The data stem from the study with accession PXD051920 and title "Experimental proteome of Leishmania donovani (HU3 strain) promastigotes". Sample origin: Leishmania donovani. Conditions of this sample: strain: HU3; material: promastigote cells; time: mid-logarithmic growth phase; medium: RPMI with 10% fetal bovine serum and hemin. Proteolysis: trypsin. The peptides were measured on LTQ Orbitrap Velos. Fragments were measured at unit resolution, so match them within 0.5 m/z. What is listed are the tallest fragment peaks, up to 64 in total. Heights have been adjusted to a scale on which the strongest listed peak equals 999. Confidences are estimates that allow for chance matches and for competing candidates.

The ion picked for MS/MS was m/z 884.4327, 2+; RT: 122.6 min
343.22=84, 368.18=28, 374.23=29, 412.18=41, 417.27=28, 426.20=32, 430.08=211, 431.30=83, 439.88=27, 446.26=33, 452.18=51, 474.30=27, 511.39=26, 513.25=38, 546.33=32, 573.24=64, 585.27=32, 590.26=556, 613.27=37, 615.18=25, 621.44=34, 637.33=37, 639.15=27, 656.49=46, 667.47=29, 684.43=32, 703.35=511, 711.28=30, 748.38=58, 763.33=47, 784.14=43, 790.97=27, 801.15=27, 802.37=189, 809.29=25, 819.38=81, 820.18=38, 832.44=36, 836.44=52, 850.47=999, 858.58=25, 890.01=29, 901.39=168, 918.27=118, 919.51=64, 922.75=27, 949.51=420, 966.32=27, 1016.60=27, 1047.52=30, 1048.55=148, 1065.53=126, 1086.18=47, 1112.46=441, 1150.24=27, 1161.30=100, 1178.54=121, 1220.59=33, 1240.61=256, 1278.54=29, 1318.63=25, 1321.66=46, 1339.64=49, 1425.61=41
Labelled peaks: 343.22 = y3 +PAR; 430.08 = y4 +S; 590.26 = y5 +C[Carbamidomethyl]; 703.35 = y6 +L; 850.47 = y7 +F; 949.51 = y8 +V; 1112.46 = y9 +Y; 1240.61 = y10 +Q; 819.38 = b7; 918.27 = b8 +V; 1065.53 = b9 +F; 1178.54 = b10 +L; 1425.61 = b12 +C[Carbamidomethyl]S; 412.18 = y4-H2O; 573.24 = y5-NH3; 832.44 = y7-H2O; 802.37 = b7-NH3; 901.39 = b8-NH3; 1047.52 = b9-H2O; 1048.55 = b9-NH3; 1321.66 = b11-NH3
What it could be: {"AVDNQQYVFLC[Carbamidomethyl]SPAR": "99%"}
Modified residues: carbamidomethylation on C11
Molecular formula: C77H118N22O24S
Error: +5.6 ppm
Intensity explained: 75%
Backbone bonds with an ion: 8 of 14
Stretches of unproven order: A1-Q5, P13-R15